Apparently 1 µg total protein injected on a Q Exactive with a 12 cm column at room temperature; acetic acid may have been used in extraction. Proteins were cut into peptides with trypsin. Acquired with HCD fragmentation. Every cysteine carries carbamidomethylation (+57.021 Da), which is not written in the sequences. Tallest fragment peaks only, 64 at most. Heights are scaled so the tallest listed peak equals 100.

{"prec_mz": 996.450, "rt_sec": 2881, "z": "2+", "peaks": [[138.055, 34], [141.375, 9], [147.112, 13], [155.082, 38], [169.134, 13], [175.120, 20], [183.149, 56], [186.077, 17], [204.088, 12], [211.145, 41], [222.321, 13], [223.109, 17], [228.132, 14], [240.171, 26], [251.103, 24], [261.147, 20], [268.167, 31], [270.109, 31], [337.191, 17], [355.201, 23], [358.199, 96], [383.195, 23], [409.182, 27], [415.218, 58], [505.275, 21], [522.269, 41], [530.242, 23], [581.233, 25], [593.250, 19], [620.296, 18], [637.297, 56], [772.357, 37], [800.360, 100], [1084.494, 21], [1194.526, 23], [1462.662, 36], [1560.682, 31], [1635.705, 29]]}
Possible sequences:
  SPSHLDYPVSESYDGPLE, probability 90%
Mods: none
Elemental formula: C88H126N20O33
Observed mass: 1990.885 Da
Cleavage: one end was not made by the enzyme
Residues the ladder does not order: S1-H4, P8-Y13, L17-E18
Labelled peaks: y2 (261.15) | y3 (358.20) | y4 (415.22) | y5 (530.24) | b4 (409.18) | b5 (522.27) | b6 (637.30) | b7 (800.36) | b13 (1462.66) | b11-H2O (1194.53) | internal GP (155.08) | internal PL-CO (183.15) | internal PL (211.15) | internal SY-CO (223.11) | internal SY (251.10) | internal GPL (268.17) | internal DGP (270.11) | internal DGPL (383.20)